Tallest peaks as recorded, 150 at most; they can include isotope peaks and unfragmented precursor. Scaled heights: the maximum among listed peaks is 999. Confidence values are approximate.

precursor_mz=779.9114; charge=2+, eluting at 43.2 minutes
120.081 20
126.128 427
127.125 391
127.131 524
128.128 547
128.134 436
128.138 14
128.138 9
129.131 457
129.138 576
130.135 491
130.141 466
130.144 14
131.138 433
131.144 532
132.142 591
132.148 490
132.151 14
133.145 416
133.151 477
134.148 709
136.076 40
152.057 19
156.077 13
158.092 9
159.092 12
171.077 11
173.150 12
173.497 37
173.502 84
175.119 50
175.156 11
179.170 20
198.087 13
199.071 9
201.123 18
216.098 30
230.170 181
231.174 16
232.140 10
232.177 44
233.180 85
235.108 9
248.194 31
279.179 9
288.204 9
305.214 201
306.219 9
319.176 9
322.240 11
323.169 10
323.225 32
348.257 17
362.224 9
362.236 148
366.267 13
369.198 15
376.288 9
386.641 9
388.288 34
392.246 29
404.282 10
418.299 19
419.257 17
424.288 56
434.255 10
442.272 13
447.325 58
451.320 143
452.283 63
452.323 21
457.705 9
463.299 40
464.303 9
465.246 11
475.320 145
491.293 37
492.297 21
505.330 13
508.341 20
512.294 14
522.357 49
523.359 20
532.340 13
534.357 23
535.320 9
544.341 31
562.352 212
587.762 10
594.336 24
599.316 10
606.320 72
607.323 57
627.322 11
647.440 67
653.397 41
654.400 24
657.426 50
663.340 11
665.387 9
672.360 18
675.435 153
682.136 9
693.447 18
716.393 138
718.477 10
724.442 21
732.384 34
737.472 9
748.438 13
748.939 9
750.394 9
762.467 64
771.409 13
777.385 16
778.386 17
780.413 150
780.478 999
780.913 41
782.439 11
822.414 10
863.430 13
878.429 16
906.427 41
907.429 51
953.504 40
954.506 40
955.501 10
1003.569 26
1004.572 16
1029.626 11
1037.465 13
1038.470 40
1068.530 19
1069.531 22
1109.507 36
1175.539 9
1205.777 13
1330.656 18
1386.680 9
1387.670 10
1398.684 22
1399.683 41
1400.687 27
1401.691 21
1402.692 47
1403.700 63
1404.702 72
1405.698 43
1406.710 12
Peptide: [TMTpro]-WDGNEMAK[TMTpro]
Conf.: almost certain
Modifications: a TMTpro tag on the N-terminus and a TMTpro tag on K8; Explained intensity: 67%; Bond coverage: 7 of 7; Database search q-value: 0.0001; Protein match: BRISC and BRCA1-A complex member 2 (Babam2, Q6P7Q1); Measured neutral mass: 1557.808 Da
Labelled peaks: 126.128 tag reporter, 127.125 tag reporter, 127.131 tag reporter, 128.128 tag reporter, 128.134 tag reporter, 128.138 tag reporter, 128.138 tag reporter, 129.131 tag reporter, 129.138 tag reporter, 130.135 tag reporter, 130.141 tag reporter, 130.144 tag reporter, 131.138 tag reporter, 131.144 tag reporter, 132.142 tag reporter, 132.148 tag reporter, 132.151 tag reporter, 133.145 tag reporter, 133.151 tag reporter, 134.148 tag reporter, 159.092 imm. W, 305.214 tag ion, 306.219 tag ion 13C, 451.320 y1+, 452.323 y1+ 13C, 463.299 a1+, 464.303 a1+ 13C, 491.293 b1+, 492.297 b1+ 13C, 505.330 y2-NH3+, 522.357 y2+, 523.359 y2+ 13C, 606.320 b2+, 607.323 b2+ 13C, 653.397 y3+, 654.400 y3+ 13C, 663.340 b3+, 777.385 b4+, 782.439 y4+, 878.429 a5+, 906.427 b5+, 953.504 y6+, 954.506 y6+ 13C, 1037.465 b6+, 1068.530 y7+, 1069.531 y7+ 13C

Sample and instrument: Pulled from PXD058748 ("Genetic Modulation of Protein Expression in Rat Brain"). The sample comes from Rattus norvegicus. Experimental condition: material: whole brain. enzyme=trypsin. Data were collected with HCD fragmentation on Orbitrap Fusion.